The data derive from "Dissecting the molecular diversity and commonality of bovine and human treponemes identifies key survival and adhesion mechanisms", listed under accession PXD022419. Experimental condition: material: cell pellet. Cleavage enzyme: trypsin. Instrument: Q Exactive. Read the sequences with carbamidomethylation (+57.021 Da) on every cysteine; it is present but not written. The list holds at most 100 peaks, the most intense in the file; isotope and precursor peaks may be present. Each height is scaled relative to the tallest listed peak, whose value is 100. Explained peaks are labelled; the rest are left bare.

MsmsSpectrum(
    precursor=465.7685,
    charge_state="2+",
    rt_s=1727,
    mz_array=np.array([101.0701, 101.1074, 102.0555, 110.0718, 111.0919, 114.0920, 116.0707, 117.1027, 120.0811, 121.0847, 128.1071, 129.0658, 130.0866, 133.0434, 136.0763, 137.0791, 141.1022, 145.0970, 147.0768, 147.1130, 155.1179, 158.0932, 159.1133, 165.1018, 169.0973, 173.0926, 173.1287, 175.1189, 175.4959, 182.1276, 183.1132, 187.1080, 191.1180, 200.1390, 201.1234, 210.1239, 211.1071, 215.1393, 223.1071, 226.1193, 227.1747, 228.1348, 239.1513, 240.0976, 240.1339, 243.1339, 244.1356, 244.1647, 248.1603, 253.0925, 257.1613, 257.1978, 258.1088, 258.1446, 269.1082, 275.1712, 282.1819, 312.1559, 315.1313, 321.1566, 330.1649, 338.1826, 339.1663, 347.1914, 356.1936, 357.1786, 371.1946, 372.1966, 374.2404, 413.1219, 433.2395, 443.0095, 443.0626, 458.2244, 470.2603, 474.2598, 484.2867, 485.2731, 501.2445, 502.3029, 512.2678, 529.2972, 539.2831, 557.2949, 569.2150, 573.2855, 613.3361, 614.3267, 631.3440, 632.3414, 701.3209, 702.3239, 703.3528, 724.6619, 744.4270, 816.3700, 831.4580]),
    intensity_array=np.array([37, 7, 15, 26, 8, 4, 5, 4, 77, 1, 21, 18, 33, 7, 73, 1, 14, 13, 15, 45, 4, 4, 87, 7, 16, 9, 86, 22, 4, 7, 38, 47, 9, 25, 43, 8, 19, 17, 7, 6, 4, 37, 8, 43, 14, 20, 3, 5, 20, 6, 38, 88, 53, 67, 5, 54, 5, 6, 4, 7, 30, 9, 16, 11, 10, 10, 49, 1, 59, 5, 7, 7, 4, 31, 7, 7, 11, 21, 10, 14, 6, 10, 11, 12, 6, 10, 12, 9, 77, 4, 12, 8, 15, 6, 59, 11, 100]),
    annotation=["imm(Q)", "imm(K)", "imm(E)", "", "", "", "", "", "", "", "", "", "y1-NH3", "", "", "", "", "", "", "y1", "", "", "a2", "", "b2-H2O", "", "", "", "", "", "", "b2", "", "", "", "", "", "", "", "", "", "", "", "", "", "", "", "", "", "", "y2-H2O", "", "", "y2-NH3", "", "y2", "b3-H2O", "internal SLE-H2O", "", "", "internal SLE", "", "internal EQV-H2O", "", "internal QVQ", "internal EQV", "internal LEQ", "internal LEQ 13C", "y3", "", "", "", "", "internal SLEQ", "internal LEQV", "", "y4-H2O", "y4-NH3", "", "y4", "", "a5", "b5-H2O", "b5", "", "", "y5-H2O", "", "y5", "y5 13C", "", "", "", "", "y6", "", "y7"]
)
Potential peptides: {"VSLEQVQK": "confident"}
PTMs: none
Calculated mass: 929.5182 Da
Error: +4.6 ppm
Intensity explained: 49%
Order taken from the database: none